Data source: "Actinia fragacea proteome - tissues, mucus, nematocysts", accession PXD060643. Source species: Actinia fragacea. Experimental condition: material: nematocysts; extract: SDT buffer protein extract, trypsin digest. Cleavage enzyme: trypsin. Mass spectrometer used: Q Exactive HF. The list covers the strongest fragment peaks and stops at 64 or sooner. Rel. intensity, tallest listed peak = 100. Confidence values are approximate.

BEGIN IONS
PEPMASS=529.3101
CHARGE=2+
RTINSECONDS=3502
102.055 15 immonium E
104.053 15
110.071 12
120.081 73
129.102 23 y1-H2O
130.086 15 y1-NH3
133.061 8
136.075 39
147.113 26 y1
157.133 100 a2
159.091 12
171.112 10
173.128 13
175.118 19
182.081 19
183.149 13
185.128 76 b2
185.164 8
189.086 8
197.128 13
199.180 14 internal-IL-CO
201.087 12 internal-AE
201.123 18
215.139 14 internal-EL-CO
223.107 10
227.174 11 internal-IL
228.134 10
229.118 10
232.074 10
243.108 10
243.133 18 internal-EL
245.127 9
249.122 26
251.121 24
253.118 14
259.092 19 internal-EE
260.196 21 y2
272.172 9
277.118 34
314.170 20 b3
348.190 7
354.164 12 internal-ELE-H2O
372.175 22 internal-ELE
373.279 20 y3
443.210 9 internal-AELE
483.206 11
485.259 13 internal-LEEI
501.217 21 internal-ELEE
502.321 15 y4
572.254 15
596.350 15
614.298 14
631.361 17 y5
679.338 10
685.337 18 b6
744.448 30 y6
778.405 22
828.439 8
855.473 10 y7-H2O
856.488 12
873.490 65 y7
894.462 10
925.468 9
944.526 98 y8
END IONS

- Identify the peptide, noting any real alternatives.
  1. IAELEEILK 0.99

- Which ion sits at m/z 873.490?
  Peak m/z 873.490 -> y7: the last 7 residues (ELEEILK), charge 1+.

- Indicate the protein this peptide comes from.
  Centrosomal protein of 290 kDa-like (LOC116302632, A0A6P8IMQ0, Actinia tenebrosa), residues 2089 to 2097.

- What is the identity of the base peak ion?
  Assignment for m/z 157.133: a2, i.e. the first 2 residues (IA), charge 1+, minus CO.